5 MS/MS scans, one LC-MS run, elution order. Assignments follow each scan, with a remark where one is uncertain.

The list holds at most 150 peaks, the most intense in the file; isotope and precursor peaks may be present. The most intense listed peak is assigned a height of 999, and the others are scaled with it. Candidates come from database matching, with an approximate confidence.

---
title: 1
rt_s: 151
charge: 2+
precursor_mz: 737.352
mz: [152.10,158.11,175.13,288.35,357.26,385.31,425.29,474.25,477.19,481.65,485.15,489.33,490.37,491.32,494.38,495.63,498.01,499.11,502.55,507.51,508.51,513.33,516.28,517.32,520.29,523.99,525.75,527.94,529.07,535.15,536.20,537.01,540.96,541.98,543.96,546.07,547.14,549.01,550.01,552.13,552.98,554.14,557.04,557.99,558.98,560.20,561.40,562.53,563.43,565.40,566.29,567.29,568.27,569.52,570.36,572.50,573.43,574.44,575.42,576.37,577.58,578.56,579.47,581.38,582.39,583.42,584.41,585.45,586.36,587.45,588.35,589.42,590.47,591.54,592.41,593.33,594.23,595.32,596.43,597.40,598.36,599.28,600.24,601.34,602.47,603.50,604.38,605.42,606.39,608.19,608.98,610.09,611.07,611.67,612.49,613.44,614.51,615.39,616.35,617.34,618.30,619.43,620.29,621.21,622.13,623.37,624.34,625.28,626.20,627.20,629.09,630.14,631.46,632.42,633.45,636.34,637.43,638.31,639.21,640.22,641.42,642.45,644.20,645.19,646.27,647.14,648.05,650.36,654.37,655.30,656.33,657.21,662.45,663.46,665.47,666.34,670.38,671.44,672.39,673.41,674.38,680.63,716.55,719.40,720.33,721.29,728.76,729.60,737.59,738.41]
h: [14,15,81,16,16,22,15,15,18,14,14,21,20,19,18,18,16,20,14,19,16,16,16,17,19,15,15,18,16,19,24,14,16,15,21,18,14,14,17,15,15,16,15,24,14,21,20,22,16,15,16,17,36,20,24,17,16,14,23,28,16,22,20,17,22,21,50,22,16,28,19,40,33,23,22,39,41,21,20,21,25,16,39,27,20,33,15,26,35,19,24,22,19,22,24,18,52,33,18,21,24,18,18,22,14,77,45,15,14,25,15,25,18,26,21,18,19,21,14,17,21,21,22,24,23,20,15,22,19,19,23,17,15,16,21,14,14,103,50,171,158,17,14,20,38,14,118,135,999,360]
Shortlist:
1. RAEC(+57.02)QNQQGNLR - 55%
2. AEC(+57.02)QNQQGNLRR - 45%
Peak annotations under the best match: 175.13 is y1, 357.26 is b3, 517.32 is b4, 587.45 is y5, 645.19 is b5, 728.76 is p-18^2+

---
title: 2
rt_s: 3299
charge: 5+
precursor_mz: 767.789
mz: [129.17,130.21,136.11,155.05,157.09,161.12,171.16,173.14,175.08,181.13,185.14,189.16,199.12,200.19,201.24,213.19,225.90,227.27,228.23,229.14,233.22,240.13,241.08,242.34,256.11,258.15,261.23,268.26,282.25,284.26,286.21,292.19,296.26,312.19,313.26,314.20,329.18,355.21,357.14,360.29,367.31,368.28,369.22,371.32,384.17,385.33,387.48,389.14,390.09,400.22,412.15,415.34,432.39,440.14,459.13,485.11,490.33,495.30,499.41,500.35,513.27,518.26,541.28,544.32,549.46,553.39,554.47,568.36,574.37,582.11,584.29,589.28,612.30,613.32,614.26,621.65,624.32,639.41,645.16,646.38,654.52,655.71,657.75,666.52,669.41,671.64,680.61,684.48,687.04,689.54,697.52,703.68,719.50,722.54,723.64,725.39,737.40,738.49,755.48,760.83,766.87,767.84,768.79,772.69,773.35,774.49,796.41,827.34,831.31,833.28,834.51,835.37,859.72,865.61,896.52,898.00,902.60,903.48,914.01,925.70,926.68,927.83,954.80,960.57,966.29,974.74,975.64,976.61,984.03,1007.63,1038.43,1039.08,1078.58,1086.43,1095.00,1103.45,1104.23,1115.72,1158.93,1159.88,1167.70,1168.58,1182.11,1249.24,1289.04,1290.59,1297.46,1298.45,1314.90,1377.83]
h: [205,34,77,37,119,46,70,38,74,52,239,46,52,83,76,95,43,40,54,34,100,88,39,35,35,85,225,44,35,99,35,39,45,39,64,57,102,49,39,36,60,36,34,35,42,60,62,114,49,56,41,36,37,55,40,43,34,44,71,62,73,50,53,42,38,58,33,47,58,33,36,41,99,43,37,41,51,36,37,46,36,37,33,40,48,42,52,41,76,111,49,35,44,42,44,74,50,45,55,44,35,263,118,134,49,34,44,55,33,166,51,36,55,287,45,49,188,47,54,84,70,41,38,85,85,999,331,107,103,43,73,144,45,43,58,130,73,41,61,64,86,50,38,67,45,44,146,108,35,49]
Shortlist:
1. TSSLSILAIAGVEPYQEKPGEEYMNEAQLAHFRR - 99%
Peak annotations: 136.11 is Y immonium, 157.09 is y1-18, 161.12 is a2, 175.08 is y1, 189.16 is b2, 258.15 is b3-18, 389.14 is b4, 589.28 is b6, 773.35 is b8, 974.74 is y16^2+, 984.03 is y25^3+ or b19-18^2+, 1103.45 is y18^2+, 1297.46 is y21^2+ or b24^2+

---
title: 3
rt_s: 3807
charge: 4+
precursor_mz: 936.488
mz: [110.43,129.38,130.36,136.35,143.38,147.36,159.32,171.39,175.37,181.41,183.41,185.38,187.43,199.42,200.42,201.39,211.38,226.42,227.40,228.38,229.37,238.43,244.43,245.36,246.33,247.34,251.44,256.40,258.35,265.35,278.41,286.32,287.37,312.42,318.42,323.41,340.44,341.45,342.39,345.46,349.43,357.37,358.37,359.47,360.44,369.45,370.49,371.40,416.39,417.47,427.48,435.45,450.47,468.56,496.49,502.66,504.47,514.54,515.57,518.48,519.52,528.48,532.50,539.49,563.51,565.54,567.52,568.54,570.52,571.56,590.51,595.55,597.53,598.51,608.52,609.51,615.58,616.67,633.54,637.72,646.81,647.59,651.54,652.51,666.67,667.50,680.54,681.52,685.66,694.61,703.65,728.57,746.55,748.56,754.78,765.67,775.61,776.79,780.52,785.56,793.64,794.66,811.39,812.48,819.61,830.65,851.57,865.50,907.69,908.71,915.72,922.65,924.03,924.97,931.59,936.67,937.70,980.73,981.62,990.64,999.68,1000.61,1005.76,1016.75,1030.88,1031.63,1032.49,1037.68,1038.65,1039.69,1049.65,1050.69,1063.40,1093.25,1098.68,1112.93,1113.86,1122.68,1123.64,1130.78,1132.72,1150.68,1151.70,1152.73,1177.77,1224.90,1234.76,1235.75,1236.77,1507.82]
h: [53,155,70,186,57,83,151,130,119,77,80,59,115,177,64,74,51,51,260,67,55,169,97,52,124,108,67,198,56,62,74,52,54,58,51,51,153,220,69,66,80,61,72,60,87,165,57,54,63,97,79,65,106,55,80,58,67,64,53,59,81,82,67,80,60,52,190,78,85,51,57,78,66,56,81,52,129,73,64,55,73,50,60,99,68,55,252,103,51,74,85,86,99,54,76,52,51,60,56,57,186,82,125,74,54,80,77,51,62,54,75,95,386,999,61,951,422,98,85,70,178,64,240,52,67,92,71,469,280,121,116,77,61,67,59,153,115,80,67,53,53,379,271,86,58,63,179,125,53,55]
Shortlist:
1. GEATAHLIEDIPTGIYTIPEISSVGKTEQQLTAMK selected as M+1 - 80%
2. GEATAHLIEDIPTGIYTIPEISSVGKTEQLLTAM(+15.99)K - 10%
Peak annotations under the best match: 136.35 is Y immonium, 147.36 is y1, 159.32 is a2, 175.37 is y3^2+, 187.43 is b2, 258.35 is b3, 278.41 is y2, 349.43 is y3, 450.47 is y4, 519.52 is b10^2+, 539.49 is a6, 563.51 is y5, 567.52 is b6, 568.54 is b6 iso1, 652.51 is a7, 680.54 is b7, 681.52 is b7 iso1, 703.65 is b14^2+, 775.61 is b8-18, 793.64 is b8, 794.66 is b8 iso1, 811.39 is y15^2+, 819.61 is y7, 922.65 is b9, 924.03 is y17^2+, 980.73 is y18^2+, 1037.68 is b10, 1038.65 is b10 iso1, 1049.65 is y9, 1050.69 is y9 iso1, 1112.93 is y20^2+, 1150.68 is b11, 1151.70 is b11 iso1, 1177.77 is y10, 1234.76 is y11, 1235.75 is y11 iso1, 1507.82 is y14

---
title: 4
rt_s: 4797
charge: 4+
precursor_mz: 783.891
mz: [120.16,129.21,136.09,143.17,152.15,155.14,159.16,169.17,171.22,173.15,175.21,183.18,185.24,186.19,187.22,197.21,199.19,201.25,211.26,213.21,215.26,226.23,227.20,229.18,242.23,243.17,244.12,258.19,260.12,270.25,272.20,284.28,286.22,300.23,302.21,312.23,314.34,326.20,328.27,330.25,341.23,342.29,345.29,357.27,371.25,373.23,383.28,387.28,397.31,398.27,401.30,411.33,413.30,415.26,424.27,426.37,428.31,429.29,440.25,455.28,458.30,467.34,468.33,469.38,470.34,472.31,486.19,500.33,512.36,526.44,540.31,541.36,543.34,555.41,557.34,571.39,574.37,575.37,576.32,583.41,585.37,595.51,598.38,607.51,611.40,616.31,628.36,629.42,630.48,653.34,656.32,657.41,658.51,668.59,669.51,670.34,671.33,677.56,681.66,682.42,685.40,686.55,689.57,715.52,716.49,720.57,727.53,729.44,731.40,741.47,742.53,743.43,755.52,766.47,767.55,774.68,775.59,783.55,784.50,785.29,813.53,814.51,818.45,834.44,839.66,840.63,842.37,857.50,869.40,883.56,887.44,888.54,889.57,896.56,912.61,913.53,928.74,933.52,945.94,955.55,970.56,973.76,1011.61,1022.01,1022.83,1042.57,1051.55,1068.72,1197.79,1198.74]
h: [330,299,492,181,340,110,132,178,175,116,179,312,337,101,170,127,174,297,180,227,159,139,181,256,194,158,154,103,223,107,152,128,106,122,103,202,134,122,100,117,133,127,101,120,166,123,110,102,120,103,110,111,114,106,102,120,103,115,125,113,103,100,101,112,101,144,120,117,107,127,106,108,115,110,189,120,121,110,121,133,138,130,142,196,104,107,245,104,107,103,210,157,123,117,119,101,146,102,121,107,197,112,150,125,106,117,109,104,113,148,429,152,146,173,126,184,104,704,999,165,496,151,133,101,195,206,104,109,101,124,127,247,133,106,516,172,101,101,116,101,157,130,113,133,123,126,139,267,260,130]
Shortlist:
1. LVIEC(+57.02)TGMADPGPIIQTFFSHEILC(+57.02)QR - 99%
Peak annotations: 120.16 is F immonium, 175.21 is y1, 185.24 is a2, 213.21 is b2, 326.20 is b3, 455.28 is b4, 576.32 is y4, 671.33 is b13^2+ or y5-18, 689.57 is y5, 818.45 is y6, 896.56 is y14^2+, 955.55 is y7, 973.76 is y16^2+, 1022.01 is y17^2+, 1042.57 is y8

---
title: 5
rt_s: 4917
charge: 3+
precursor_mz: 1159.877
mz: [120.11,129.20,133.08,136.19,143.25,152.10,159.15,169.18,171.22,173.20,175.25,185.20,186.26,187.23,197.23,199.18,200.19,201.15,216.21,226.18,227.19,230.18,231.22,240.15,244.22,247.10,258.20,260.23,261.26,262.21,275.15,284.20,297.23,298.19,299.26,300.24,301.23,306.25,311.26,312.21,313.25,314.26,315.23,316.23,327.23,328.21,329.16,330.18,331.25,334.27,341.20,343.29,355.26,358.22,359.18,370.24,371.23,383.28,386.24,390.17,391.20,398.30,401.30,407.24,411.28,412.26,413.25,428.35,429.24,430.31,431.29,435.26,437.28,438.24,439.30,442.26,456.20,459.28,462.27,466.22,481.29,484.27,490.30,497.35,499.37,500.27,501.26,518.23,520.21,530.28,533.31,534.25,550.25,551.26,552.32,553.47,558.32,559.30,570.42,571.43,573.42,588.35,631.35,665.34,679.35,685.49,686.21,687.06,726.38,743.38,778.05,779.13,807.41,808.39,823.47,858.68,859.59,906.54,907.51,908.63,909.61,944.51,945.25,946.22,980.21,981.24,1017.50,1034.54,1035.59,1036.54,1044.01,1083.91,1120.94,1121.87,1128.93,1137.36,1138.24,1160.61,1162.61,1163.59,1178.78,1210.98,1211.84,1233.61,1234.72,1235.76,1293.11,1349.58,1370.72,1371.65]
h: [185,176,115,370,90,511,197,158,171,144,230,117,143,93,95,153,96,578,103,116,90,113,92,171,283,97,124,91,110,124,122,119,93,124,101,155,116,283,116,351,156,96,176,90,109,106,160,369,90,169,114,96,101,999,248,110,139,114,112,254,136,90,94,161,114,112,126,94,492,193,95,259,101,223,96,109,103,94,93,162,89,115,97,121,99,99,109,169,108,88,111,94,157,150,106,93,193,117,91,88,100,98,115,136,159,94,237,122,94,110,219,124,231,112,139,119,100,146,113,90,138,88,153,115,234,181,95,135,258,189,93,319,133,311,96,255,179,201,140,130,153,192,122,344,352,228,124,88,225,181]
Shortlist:
1. (-17.03)-QFVAEQGDSLFWQAAFDALHAQQVKEDEMR - 99%
Peak annotations: 120.11 is F immonium, 159.15 is W immonium, 175.25 is y1, 306.25 is y2, 330.18 is a3, 341.20 is b3-17, 358.22 is b3, 359.18 is b3 iso1, 411.28 is b4-18, 429.24 is b4, 430.31 is b4 iso1, 435.26 is y3, 550.25 is y4, 558.32 is b5, 679.35 is y5, 726.38 is b7-17, 743.38 is b7, 807.41 is y6, 808.39 is y6 iso1, 906.54 is y7, 944.51 is y16^2+, 980.21 is y17^2+, 1017.50 is y8-17 or y26^3+, 1034.54 is y8, 1044.01 is y18^2+, 1137.36 is y19^2+, 1162.61 is y9, 1163.59 is y9 iso1, 1233.61 is y10, 1370.72 is y11, 1371.65 is y11 iso1

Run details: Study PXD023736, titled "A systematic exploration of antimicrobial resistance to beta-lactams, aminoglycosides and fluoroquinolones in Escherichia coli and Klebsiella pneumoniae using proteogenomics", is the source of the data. Species sampled: Escherichia coli. Clinical Escherichia coli and Klebsiella pneumoniae isolates were profiled by whole genome sequencing, broth microdilution susceptibility testing and shotgun proteomics to see which antimicrobial resistance proteins can be detected by LC-MS/MS and explain resistance to beta-lactams, aminoglycosides and fluoroquinolones. Protein abundances, including porins, were compared between resistant and susceptible isolates. Experimental condition: material: cell pellet; medium: Mueller-Hinton II broth; time: overnight culture. Cleaved with trypsin. For these measurements the instrument was Orbitrap Fusion Lumos and fragmentation was done by HCD. Fragment masses are of low resolution, good to about 0.5 m/z.